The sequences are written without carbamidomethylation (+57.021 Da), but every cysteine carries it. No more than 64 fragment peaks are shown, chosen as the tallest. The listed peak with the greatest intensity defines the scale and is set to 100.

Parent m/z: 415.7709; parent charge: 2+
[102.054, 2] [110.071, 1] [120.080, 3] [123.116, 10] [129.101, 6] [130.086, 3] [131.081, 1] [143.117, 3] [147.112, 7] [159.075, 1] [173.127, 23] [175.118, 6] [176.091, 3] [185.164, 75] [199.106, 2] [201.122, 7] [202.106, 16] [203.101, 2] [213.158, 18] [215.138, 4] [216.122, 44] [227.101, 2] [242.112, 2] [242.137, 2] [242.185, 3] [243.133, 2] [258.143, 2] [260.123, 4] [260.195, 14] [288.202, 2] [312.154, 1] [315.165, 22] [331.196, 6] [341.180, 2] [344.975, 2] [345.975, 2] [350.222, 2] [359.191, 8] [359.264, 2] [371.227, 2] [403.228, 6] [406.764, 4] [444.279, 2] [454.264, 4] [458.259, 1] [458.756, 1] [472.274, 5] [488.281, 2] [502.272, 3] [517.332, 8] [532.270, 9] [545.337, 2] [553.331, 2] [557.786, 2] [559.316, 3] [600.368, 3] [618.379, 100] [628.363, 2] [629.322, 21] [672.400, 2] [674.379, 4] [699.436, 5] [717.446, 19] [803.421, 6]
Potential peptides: unknown

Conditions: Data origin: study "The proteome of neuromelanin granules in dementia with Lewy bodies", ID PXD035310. The biological source of the sample is Homo sapiens. The digest was prepared with trypsin. The instrument was Orbitrap Fusion Lumos, and the fragmentation method was HCD.